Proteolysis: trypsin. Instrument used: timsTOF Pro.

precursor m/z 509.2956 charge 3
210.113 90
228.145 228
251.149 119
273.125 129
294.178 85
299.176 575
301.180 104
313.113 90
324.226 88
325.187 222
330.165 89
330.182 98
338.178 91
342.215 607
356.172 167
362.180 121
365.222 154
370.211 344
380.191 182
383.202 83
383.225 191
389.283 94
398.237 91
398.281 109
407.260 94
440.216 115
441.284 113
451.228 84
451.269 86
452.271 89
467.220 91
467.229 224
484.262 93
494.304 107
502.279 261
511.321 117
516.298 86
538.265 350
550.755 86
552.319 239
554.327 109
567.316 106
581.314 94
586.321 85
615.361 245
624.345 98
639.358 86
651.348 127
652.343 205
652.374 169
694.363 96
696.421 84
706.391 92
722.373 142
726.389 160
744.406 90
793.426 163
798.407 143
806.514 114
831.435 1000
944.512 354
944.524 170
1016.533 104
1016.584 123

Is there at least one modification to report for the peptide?
No modification to report.

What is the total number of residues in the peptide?
A total of 15 residues.

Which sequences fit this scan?
LVGGLAALSELHAFK
Confidence: very strong, 99%
Runners-up: none found

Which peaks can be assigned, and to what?
831.435 -> y7, 502.279 -> y4, 615.361 -> y5, 467.229 -> internal SELH, 380.191 -> internal ELH, 944.524 -> y8, 356.172 -> internal HAF, 726.389 -> y6-H2O, 365.222 -> y3, 362.180 -> internal ELH-H2O, 511.321 -> b6, 744.406 -> y6, 330.165 -> internal LSE, 294.178 -> y2, 451.228 -> internal ELHA

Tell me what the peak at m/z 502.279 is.
That's y4 at m/z 502.279, in other words the last 4 residues (HAFK), charge 1+.

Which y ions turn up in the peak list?
y2, y3, y4, y5, y6, y7 and y8.

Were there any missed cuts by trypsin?
None were missed.

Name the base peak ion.
m/z 831.435 represents y7, namely the last 7 residues (SELHAFK), charge 1+.